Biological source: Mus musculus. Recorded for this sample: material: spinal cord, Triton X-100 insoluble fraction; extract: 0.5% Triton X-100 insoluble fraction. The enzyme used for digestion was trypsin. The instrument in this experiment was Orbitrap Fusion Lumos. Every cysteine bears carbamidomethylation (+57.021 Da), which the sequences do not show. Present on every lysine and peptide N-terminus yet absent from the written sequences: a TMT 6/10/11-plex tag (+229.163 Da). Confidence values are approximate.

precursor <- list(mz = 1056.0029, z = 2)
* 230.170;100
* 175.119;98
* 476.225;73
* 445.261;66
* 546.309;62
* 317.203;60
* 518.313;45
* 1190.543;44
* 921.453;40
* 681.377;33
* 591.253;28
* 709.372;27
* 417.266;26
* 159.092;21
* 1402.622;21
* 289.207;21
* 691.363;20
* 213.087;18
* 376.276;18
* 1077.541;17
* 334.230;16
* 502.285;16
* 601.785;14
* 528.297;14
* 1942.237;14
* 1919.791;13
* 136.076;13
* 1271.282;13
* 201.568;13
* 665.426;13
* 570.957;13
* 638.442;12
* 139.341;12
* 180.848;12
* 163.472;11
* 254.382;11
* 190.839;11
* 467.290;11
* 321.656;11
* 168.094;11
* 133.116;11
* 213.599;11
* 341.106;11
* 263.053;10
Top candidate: SQTYPDVGLSNEDWDR, probability 99%
Modified residues: only the fixed ones
Formula: C88[13C]4H136N23[15N]O33
Precursor mass error: +5.0 ppm
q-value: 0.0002
From protein: Glutamate receptor-interacting protein 1 (Grip1, Q925T6)
Species: Mus musculus
Residues whose order the peaks leave open: P5-D6, V7-G8, L9-E12, W14-D15
Ions assigned: imm. Y 136.076 | imm. W 159.092 | y1 175.119 | internal PD 213.087 | whole tag 230.170 | a1 289.207 | b1 317.203 | a2 417.266 | b2 445.261 | y3 476.225 | a3 518.313 | b3-H2O 528.297 | b3 546.309 | y4 591.253 | a4 681.377 | b4-H2O 691.363 | b4 709.372 | b6 921.453 | b8 1077.541 | y10 1190.543 | y12 1402.622